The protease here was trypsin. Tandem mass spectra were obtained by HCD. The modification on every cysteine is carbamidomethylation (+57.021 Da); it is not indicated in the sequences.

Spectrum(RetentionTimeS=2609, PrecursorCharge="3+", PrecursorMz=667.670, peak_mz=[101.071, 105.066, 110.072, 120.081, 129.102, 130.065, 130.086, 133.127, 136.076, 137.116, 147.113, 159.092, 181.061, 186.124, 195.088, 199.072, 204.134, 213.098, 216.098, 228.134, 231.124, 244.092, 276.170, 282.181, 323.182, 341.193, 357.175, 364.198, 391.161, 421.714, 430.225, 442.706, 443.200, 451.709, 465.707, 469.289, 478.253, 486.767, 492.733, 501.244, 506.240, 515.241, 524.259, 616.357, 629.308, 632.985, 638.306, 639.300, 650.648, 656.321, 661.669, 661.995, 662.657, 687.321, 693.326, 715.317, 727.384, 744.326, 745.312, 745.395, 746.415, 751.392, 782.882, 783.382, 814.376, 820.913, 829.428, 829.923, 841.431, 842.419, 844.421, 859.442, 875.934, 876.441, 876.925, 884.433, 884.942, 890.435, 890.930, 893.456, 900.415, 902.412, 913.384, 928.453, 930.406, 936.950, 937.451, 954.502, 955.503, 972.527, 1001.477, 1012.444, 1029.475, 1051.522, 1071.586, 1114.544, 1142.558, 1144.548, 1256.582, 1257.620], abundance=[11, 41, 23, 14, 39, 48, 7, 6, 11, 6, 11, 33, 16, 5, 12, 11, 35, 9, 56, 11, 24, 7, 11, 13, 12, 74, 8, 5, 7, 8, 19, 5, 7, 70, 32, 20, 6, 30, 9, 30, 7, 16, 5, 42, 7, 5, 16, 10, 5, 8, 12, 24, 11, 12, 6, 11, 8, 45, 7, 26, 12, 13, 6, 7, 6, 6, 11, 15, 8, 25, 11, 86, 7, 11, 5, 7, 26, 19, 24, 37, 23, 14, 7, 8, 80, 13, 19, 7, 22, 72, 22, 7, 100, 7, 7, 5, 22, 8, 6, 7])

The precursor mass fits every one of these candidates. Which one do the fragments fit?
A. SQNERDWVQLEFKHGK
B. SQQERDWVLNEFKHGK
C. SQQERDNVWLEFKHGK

B
b and y ions matched: 10 for A, 21 for B and 13 for C.

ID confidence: high, 99%
Explained peaks: immonium Q 101.071, immonium H 110.072, immonium F 120.081, y1-H2O 129.102, y1-NH3 130.086, y1 147.113, immonium W 159.092, y2-H2O 186.124, int HG 195.088, b2-NH3 199.072, y2 204.134, b2 216.098, int LN 228.134, int NE 244.092, int FK 276.170, y3-H2O 323.182, y3 341.193, int LNE 357.175, y6-H2O^2+ 364.198, int NEF 391.161, y7-NH3^2+ 421.714, y7^2+ 430.225, b7^2+ 465.707, y4 469.289, y8-NH3^2+ 478.253, y8^2+ 486.767, b8-H2O^2+ 506.240, b8^2+ 515.241, y5 616.357, precursor-H2O^3+ 661.669, precursor-NH3^3+ 661.995, b11^2+ 693.326, y6-H2O 727.384, b6 744.326, y6 745.395, y13-NH3^2+ 820.913, y13^2+ 829.428, y13^2+ iso1 829.923, y7-H2O 841.431, y7-NH3 842.419, y7 859.442, y14-NH3^2+ 884.942, b14-H2O^2+ 890.435, b14-NH3^2+ 890.930, y14^2+ 893.456, a7 902.412, b7-NH3 913.384, b7 930.406, y8-NH3 955.503, y8 972.527, a8 1001.477, b8-NH3 1012.444, b8 1029.475, y9 1071.586, b9 1142.558